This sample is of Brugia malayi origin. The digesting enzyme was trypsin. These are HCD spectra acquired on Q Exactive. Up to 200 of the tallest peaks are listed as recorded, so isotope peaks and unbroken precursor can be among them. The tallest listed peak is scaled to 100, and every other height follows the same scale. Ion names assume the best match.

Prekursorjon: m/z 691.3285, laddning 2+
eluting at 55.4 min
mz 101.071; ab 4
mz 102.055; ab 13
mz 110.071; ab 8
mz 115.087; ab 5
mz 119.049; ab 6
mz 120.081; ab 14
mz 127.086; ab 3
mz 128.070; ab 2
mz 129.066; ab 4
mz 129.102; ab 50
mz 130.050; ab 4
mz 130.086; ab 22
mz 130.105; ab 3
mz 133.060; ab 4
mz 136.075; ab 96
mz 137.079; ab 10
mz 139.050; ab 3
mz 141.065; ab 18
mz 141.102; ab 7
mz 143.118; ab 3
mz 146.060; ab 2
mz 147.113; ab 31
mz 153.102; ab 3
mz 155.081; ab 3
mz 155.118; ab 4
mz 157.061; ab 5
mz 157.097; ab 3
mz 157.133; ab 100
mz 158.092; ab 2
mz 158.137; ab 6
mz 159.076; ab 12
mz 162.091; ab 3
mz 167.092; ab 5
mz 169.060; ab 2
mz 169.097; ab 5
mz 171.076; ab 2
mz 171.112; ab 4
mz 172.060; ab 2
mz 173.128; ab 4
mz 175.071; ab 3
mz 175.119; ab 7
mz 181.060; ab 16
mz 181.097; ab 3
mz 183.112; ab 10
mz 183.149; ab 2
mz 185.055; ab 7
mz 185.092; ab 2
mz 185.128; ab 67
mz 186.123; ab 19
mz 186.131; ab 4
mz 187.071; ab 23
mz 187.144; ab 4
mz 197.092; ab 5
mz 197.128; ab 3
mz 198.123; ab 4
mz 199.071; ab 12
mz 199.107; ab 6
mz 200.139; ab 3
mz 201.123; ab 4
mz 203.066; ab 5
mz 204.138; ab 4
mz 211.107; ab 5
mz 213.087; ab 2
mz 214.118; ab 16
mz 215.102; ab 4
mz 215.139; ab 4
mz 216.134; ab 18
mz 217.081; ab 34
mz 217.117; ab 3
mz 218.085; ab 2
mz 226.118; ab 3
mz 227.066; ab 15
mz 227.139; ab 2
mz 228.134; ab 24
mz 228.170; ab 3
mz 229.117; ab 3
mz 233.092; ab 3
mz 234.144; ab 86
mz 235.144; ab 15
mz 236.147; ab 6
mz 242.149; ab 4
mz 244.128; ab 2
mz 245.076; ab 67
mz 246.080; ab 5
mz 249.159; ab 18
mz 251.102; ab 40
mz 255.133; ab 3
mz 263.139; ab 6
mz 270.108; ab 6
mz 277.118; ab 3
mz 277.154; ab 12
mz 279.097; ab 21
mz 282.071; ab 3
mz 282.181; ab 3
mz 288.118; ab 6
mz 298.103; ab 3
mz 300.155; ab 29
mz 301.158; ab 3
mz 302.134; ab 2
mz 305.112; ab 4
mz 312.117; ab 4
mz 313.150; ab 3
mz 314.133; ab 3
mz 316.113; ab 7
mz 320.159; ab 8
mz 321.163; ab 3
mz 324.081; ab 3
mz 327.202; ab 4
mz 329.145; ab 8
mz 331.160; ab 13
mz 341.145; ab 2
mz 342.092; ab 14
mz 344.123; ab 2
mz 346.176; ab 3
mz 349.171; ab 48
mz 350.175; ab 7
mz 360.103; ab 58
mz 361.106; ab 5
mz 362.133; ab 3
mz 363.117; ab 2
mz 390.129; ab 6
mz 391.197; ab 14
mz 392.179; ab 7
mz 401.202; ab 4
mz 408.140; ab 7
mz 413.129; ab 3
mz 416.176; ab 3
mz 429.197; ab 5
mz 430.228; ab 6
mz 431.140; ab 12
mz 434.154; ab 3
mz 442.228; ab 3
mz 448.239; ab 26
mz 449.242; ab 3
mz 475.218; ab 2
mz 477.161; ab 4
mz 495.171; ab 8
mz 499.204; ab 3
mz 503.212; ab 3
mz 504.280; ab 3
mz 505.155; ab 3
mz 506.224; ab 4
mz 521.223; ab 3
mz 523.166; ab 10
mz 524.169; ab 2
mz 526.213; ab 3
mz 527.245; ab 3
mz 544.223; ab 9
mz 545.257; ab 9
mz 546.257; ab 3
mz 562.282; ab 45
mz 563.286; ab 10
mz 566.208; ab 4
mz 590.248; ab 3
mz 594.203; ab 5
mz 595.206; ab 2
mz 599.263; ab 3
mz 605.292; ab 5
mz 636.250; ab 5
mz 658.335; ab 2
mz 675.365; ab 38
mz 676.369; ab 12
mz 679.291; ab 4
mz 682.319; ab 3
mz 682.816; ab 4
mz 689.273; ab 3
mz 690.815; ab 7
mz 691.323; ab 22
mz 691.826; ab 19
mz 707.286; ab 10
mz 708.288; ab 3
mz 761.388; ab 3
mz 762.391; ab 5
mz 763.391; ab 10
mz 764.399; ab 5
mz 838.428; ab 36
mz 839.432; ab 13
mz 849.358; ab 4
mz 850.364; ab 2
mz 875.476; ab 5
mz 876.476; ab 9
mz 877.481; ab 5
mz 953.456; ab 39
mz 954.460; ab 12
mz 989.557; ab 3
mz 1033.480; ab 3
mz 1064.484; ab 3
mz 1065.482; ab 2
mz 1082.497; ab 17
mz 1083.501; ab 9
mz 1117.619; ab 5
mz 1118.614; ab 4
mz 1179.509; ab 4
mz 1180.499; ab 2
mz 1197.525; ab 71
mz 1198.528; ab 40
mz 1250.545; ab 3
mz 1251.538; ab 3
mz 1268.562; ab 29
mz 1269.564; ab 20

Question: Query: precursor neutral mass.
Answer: Mass (neutral) 1380.642 Da, computed as (m/z − 1.00728) × 2.

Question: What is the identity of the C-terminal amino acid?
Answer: It is lysine (K).

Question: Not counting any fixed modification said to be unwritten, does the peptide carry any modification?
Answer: No, nothing to report.

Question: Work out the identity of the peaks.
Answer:
| m/z | ion |
|---|---|
| 147.11 | y1 |
| 234.14 | y2 |
| 349.17 | y3 |
| 448.24 | y4 |
| 562.28 | y5 |
| 675.37 | y6 |
| 838.43 | y7 |
| 953.46 | y8 |
| 1082.50 | y9 |
| 1197.53 | y10 |
| 599.26 | y10(2+) |
| 1268.56 | y11 |
| 185.13 | b2 |
| 300.16 | b3 |
| 429.20 | b4 |
| 544.22 | b5 |
| 707.29 | b6 |
| 1033.48 | b9 |
| 129.10 | y1-18 |
| 130.09 | y1-17 |
| 216.13 | y2-18 |
| 217.12 | y2-17 |
| 331.16 | y3-18 |
| 430.23 | y4-18 |
| 545.26 | y5-17 |
| 658.34 | y6-17 |
| 1064.48 | y9-18 |
| 1179.51 | y10-18 |
| 1250.55 | y11-18 |
| 1251.54 | y11-17 |
| 526.21 | b5-18 |
| 689.27 | b6-18 |
| 157.13 | a2 |
| 401.20 | a4 |
| 679.29 | a6 |
| 682.32 | parent-18(2+) |
| 682.82 | parent-17(2+) |
| 691.32 | parent(2+) |
| 159.08 | internal-AD-28 |
| 175.07 | internal-DS-28 |
| 185.06 | internal-DS-18 |
| 186.12 | internal-NV-28 |
| 187.07 | internal-AD |
| 200.14 | internal-LN-28 |
| 203.07 | internal-DS |
| 214.12 | internal-NV |
| 215.10 | internal-VD |
| 217.08 | internal-DE-28 |
| 227.07 | internal-DE-18 |
| 228.13 | internal-LN |
| 245.08 | internal-DE |
| 249.16 | internal-YL-28 |
| 251.10 | internal-DY-28 |
| 277.15 | internal-YL |
| 279.10 | internal-DY |
| 298.10 | internal-ADE-18 |
| 302.13 | internal-VDS |
| 316.11 | internal-ADE |
| 327.20 | internal-LNV |
| 329.15 | internal-NVD |
| 342.09 | internal-DED-18 |
| 360.10 | internal-DED |
| 390.13 | internal-EDY-18 |
| 391.20 | internal-YLN |
| 392.18 | internal-DYL |
| 408.14 | internal-EDY |
| 416.18 | internal-NVDS |
| 431.14 | internal-ADED |
| 442.23 | internal-LNVD |
| 506.22 | internal-DYLN |
| 521.22 | internal-EDYL |
| 523.17 | internal-DEDY |
| 102.06 | imm. E |
| 136.08 | imm. Y |
| 130.11 | y1-18 M+1 |
| 137.08 | imm. Y M+1 |
| 158.14 | a2 M+1 |
| 186.13 | b2 M+1 |
| 218.09 | internal-DE-28 M+1 |
| 246.08 | internal-DE M+1 |
| 301.16 | b3 M+1 |
| 350.18 | y3 M+1 |
| 361.11 | internal-DED M+1 |
| 449.24 | y4 M+1 |
| 524.17 | internal-DEDY M+1 |
| 546.26 | y5-17 M+1 |
| 563.29 | y5 M+1 |
| 676.37 | y6 M+1 |
| 691.83 | parent(2+) M+1 |
| 708.29 | b6 M+1 |
| 839.43 | y7 M+1 |
| 954.46 | y8 M+1 |
| 1065.48 | y9-18 M+1 |
| 1083.50 | y9 M+1 |
| 1198.53 | y10 M+1 |
| 1269.56 | y11 M+1 |

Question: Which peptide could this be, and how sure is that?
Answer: IADEDYLNVDSK
Probability: 0.99

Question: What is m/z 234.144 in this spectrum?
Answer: Identity of m/z 234.144: y2 - the last 2 residues (SK), charge 1+.

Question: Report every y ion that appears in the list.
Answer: y1, y2, y3, y4, y5, y6, y7, y8, y9, y10 and y11.

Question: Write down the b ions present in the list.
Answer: b2, b3, b4, b5, b6 and b9.

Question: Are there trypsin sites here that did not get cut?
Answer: The peptide contains none.